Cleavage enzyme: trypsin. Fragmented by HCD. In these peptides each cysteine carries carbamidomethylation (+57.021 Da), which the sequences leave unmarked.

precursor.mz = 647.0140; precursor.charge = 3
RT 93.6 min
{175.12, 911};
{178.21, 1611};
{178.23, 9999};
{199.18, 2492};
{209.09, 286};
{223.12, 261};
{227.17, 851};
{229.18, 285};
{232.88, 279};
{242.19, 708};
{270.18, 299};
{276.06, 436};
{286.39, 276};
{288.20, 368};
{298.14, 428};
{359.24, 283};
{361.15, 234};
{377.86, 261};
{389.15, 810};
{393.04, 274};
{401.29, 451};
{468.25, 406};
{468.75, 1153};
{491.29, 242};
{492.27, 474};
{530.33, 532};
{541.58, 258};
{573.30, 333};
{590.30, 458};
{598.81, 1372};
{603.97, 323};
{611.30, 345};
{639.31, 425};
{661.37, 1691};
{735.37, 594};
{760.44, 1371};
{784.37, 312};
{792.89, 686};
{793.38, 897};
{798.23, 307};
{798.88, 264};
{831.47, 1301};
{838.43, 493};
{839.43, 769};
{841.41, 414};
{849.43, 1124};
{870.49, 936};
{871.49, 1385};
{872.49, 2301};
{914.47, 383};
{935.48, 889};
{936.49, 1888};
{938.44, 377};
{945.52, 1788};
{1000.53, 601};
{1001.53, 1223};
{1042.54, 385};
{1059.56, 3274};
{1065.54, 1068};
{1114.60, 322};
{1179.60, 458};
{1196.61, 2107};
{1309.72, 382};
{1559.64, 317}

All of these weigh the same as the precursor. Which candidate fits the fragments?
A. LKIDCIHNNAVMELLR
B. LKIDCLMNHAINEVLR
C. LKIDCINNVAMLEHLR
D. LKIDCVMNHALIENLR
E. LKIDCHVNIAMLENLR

A, sequence LKIDCIHNNAVMELLR. Count the b and y ions that match: 18 for A, 9 for B, 9 for C, 7 for D and 7 for E.

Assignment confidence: confident, 99%
Fragment matches: 175.12 y1, 242.19 b2, 288.20 y2, 389.15 int(IDC), 401.29 y3, 530.33 y4, 590.30 b10^2, 598.81 y10^2, 661.37 y5, 735.37 y12^2, 760.44 y6, 784.37 y13-17^2, 792.89 y13^2, 793.38 y13^2+i, 831.47 y7, 849.43 y14^2, 945.52 y8, 1042.54 y9-17, 1059.56 y9, 1179.60 b10, 1196.61 y10, 1309.72 y11